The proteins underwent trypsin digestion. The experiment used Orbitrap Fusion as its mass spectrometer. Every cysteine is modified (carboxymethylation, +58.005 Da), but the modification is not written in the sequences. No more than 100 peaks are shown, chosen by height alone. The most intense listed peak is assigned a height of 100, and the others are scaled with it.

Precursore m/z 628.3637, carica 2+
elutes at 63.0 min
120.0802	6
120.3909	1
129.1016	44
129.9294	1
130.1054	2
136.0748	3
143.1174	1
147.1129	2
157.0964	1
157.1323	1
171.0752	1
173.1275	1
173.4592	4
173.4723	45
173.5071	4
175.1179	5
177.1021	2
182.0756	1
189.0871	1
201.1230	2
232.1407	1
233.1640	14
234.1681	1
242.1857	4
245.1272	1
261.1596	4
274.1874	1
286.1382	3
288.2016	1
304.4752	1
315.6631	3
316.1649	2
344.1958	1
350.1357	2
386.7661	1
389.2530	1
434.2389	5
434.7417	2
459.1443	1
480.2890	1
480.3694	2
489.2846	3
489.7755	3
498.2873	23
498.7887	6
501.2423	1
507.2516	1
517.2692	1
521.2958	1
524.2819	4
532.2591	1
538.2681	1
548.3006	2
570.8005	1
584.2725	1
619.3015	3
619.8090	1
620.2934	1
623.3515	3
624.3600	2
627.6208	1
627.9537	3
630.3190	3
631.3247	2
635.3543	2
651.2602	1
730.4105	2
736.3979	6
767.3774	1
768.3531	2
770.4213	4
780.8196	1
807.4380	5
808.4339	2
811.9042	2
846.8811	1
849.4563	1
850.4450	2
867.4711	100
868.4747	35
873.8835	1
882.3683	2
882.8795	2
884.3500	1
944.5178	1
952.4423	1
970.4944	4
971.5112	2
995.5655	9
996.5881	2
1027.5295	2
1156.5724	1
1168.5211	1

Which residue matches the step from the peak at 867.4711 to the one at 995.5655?
The gap is 128.0944, which matches lysine (K), residue mass 128.0950.

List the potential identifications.
FLKPFVYSVR (0.99)

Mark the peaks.
175.12 (y1 +R), 274.19 (y2 +V), 524.28 (y4 +YS), 623.35 (y5 +V), 770.42 (y6 +F), 867.47 (y7 +P), 434.24 (y7^2), 995.57 (y8 +K), 498.29 (y8^2), 261.16 (b2 +FL), 389.25 (b3 +K), 344.20 (y3-NH3), 507.25 (y4-NH3), 849.46 (y7-H2O), 850.45 (y7-NH3), 489.28 (y8-H2O^2), 489.78 (y8-NH3^2), 233.16 (a2), 242.19 (int LK), 245.13 (int PF), 120.08 (Imm-F), 136.07 (Imm-Y), 234.17 (a2 isotope), 434.74 (y7^2 isotope), 498.79 (y8^2 isotope), 624.36 (y5 isotope), 868.47 (y7 isotope)